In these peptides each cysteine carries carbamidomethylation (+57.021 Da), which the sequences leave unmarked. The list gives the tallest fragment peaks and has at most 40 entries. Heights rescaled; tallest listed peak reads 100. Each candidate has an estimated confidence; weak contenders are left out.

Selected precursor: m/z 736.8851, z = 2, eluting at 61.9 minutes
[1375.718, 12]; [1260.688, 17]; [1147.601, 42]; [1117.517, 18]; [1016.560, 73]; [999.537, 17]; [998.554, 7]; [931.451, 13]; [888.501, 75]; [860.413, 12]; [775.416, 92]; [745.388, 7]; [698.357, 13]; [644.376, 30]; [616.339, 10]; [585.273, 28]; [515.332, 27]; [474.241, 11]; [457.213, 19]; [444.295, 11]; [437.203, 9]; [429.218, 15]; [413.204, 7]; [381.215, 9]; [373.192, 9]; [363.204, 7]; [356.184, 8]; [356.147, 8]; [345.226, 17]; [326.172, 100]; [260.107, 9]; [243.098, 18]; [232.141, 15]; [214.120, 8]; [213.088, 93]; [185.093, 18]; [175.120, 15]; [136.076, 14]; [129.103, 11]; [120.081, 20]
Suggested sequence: PDLMQIMEAVLGR
Reliability: secure, 99%
PTMs: none | Monoisotopic mass: 1471.7527 Da | Precursor error: +2.0 ppm | From protein: Villin-like protein (VILL, O15195) | Order taken from the database: none
Peak annotations: y1 at 175.120, a2 at 185.093, b2 at 213.088, y2 at 232.141, int MQ at 260.107, b3 at 326.172, y3 at 345.226, int LMQ at 373.192, a4 at 429.218, y4 at 444.295, b4 at 457.213, y5 at 515.332, b5 at 585.273, y6 at 644.376, b6 at 698.357, y7 at 775.416, y8 at 888.501, y9-H2O at 998.554, y9-NH3 at 999.537, y9 at 1016.560, y10 at 1147.601, y11 at 1260.688, y12 at 1375.718

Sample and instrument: The sample under study is from Homo sapiens. MS2 fragmentation method: HCD.